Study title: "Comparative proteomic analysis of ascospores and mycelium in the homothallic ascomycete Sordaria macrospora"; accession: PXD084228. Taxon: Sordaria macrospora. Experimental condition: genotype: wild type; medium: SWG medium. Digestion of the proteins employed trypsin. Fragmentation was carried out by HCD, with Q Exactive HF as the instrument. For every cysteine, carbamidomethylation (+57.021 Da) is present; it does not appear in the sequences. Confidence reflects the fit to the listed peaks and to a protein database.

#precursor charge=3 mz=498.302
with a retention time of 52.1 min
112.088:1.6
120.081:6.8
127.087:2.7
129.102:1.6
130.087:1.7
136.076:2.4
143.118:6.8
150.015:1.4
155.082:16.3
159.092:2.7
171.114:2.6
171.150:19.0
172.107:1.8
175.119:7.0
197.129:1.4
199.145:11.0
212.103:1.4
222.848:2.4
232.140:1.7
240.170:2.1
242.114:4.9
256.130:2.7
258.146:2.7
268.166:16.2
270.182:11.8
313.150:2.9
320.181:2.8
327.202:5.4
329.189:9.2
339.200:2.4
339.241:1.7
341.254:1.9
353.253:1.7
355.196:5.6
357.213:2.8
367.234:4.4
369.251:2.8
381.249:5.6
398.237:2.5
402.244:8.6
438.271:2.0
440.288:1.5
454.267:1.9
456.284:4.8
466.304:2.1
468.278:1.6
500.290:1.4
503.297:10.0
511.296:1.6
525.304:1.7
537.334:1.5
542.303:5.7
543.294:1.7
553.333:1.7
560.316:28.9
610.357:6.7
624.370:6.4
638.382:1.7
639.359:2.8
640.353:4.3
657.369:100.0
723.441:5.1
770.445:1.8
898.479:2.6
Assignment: VVAVSPGLIPGTGIGR (confident)
PTMs: none
Calculated monoisotopic mass: 1491.8773 Da
Matched intensity: 82%
Bond coverage: 13 of 15
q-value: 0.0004
Organism: Sordaria macrospora
Measured neutral mass: 1491.884 Da
Order not fixed by the main ion series: G13-I14
Labelled peaks: 657.369 (y7) | 560.316 (y6) | 171.150 (a2) | 155.082 (int. PG) | 268.166 (int. PGL) | 270.182 (b3) | 199.145 (b2) | 503.297 (y5) | 329.189 (y7++) | 402.244 (y4) | 175.119 (y1) | 143.118 (int. VA-CO) | 610.357 (b7) | 542.303 (y6-H2O) | 381.249 (int. PGLI) | 355.196 (int. AVSP) | 723.441 (b8) | 242.114 (int. SPG) | 456.284 (b5) | 313.150 (int. PGTG) | 320.181 (y7-H2O++) | 639.359 (y7-H2O) | 357.213 (int. VAVS) | 369.251 (b4) | 127.087 (int. PG-CO) | 258.146 (int. AVS) | 256.130 (int. PGT) | 171.114 (int. VA) | 438.271 (b5-H2O) | 341.254 (a4) | 770.445 (y8) | 543.294 (y6-NH3) | 553.333 (b6) | 232.140 (y2) | 112.088 (imm(R-NH3))